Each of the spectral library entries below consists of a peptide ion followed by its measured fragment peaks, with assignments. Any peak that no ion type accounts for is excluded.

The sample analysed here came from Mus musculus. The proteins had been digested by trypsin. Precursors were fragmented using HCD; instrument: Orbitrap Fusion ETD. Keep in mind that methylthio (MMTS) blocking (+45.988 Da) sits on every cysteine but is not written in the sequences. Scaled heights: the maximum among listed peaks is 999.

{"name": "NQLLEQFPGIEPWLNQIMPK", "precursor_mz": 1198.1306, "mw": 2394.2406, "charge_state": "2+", "mass": [120.081, 226.082, 243.109, 244.166, 339.168, 356.194, 371.194, 375.207, 469.279, 484.278, 581.296, 598.322, 639.330, 726.379, 730.393, 752.410, 843.477, 856.429, 873.450, 1126.613, 1255.657, 1505.793, 1522.817, 1523.819, 1669.884, 1670.891], "intensity": [104, 123, 734, 237, 120, 859, 96, 99, 239, 71, 82, 188, 114, 138, 172, 122, 95, 131, 218, 488, 199, 85, 949, 999, 136, 188], "label": ["immonium F", "b2-NH3", "b2", "y2", "b3-NH3", "b3", "int LEQ", "y3", "b4", "int QLLE", "b5-NH3", "b5", "int PWLNQ", "b6", "y6", "int PWLNQI", "y7", "b7-NH3", "b7", "y9", "y10", "y13-NH3", "y13", "y13 isotope", "y14", "y14 isotope"]}
Confidence: firm